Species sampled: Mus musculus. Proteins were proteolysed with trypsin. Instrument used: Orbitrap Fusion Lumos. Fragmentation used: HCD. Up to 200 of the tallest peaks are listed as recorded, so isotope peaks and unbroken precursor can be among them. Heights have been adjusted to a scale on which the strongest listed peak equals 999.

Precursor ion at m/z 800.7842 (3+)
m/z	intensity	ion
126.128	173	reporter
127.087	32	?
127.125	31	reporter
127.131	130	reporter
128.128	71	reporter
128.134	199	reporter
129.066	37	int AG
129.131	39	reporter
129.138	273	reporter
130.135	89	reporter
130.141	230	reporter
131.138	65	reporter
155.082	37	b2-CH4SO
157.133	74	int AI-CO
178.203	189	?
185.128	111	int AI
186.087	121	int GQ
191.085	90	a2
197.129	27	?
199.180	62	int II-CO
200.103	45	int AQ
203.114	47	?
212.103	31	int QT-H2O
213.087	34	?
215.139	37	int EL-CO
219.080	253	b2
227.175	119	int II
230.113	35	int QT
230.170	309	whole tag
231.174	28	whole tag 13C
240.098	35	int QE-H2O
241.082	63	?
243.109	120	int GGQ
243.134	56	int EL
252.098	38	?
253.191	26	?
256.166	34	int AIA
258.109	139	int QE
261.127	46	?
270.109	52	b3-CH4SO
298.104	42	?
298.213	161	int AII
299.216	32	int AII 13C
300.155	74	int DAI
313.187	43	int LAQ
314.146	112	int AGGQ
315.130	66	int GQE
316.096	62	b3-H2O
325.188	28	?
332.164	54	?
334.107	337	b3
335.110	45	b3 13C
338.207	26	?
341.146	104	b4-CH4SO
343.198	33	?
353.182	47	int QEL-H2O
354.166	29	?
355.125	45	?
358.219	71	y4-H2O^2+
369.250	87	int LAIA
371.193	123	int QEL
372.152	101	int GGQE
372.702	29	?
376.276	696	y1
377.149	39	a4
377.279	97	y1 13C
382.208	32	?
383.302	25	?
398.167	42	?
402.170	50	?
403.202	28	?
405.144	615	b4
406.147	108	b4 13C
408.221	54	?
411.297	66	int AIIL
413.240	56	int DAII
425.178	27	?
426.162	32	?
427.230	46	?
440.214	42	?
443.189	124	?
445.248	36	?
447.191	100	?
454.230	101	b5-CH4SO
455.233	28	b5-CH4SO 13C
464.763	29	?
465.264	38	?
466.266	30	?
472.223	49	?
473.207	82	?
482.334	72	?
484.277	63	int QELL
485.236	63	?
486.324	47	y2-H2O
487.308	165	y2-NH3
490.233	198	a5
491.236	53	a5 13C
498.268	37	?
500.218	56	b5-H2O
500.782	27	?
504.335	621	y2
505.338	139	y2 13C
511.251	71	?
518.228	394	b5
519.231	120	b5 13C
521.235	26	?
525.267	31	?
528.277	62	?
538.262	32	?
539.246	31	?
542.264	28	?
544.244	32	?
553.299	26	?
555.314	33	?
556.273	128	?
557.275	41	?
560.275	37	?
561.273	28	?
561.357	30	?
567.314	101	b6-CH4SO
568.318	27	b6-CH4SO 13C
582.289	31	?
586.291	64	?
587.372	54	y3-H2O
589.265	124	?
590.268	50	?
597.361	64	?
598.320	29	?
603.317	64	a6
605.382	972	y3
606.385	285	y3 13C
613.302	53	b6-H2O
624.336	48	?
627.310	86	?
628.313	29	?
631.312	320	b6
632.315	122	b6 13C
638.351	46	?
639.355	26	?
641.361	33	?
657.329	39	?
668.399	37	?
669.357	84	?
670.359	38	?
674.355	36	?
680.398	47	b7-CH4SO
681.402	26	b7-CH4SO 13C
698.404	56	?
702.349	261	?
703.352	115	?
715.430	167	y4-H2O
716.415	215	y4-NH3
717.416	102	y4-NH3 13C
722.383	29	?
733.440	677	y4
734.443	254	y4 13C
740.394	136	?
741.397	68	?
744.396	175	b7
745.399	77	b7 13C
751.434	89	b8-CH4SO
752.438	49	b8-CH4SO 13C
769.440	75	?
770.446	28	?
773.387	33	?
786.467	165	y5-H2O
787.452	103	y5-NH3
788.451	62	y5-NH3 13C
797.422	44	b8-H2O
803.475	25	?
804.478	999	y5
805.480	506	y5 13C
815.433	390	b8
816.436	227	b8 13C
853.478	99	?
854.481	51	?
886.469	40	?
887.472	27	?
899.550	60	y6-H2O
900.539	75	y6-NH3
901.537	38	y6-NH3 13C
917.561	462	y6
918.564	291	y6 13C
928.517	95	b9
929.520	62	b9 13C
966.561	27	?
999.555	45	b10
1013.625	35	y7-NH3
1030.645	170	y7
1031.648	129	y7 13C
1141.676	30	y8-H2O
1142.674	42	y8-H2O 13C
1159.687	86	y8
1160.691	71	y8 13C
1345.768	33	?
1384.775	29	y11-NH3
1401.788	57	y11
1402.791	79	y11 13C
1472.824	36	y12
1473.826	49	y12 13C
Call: M[Oxidation]ADAIILAIAGGQELLAQTQK[TMT6plex], confident
Modifications: oxidation on M1 and a TMT 6/10/11-plex tag on K21 | Monoisotopic mass: 2399.3297 Da | Precursor error: +0.5 ppm | Protein match: Protein transport protein Sec31A (Sec31a, Q3UPL0) | Species: Mus musculus | Measured neutral mass: 2399.331 Da | Order not shown by the fragments: M1-A2, G11-Q13